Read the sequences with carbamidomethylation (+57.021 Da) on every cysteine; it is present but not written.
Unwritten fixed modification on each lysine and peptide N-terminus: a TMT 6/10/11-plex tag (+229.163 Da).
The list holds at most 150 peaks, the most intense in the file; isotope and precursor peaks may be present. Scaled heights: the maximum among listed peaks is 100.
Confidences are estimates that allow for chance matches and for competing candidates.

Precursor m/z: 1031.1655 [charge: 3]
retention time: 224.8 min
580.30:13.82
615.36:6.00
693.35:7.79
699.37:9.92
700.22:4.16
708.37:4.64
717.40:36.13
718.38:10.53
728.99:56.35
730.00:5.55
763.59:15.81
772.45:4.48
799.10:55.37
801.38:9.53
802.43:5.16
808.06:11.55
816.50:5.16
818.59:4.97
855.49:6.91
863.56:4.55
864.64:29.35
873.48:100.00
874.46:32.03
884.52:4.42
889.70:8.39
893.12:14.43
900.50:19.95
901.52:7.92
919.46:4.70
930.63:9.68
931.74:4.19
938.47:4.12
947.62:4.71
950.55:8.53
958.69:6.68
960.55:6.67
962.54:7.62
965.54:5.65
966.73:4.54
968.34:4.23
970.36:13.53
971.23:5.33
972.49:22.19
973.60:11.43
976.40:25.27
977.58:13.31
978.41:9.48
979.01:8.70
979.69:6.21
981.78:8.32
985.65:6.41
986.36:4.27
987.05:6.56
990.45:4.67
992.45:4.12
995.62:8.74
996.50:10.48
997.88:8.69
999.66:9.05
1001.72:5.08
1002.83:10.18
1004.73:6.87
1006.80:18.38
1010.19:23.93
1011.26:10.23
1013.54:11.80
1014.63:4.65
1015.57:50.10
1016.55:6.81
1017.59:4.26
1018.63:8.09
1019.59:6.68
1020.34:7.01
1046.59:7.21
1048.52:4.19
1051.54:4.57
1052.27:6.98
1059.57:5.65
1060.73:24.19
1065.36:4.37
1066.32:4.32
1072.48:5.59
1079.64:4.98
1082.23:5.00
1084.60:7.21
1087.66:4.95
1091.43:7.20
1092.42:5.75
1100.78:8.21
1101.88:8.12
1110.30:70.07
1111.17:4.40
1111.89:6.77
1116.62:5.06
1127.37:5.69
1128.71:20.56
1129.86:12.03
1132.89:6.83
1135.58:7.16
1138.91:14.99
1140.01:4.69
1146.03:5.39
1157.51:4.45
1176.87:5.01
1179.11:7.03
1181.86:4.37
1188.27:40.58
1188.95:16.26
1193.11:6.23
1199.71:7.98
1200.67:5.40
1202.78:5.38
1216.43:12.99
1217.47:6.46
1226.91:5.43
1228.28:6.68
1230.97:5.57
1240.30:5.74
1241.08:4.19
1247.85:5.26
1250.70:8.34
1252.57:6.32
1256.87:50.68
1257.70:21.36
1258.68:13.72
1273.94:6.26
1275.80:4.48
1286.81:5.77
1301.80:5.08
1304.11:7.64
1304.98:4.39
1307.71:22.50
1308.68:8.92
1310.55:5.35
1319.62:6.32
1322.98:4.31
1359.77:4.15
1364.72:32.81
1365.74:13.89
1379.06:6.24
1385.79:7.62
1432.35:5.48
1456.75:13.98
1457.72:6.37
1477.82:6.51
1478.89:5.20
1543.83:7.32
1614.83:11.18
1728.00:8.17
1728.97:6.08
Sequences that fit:
  ANEAGEVDLEQASALGGDYVGVHPM[Oxidation]GLF 0.95
PTMs: oxidation on M25
Molecular formula: C132[13C]4H208N33[15N]O46S
Precursor error: -2.0 ppm
Share of listed intensity explained: 55%
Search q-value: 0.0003
Measured neutral mass: 3090.475 Da
Order not fixed by the main ion series: A1-A4, G5-E6, E10-Q11, P24-F28
Peak identities:
m/z 580.30: y5
m/z 615.36: b4
m/z 699.37: y6-18
m/z 700.22: y6-18 M+1
m/z 717.40: y6
m/z 718.38: y6 M+1
m/z 728.99: b12^2+
m/z 799.10: b14-18^2+
m/z 801.38: b6
m/z 802.43: b6 M+1
m/z 808.06: b14^2+
m/z 816.50: y7
m/z 864.64: b15^2+
m/z 873.48: y8
m/z 874.46: y8 M+1
m/z 893.12: b16^2+
m/z 900.50: b7
m/z 901.52: b7 M+1
m/z 972.49: y9
m/z 973.60: y9 M+1
m/z 979.01: b18^2+
m/z 1015.57: b8
m/z 1016.55: b8 M+1
m/z 1060.73: b19^2+
m/z 1110.30: b20^2+
m/z 1128.71: b9
m/z 1129.86: b9 M+1
m/z 1135.58: y10
m/z 1138.91: b21^2+
m/z 1188.27: b22^2+
m/z 1250.70: y11
m/z 1256.87: b23^2+
m/z 1307.71: y12
m/z 1308.68: y12 M+1
m/z 1364.72: y13
m/z 1365.74: y13 M+1
m/z 1385.79: b11
m/z 1456.75: b12
m/z 1457.72: b12 M+1
m/z 1477.82: y14
m/z 1478.89: y14 M+1
m/z 1543.83: b13
m/z 1614.83: b14
m/z 1728.00: b15
m/z 1728.97: b15 M+1

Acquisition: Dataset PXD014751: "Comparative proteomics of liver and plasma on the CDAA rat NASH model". The sample originates from Rattus norvegicus. Conditions of this sample: strain: Han Wistar (RjHan:WI); time: 12 weeks on diet; diet: CDAA and CSAA animals mixed in one TMT plex. The digest was prepared with trypsin. Measured on Orbitrap Fusion Lumos (CID). MS2 resolution: low (0.5 m/z tolerance).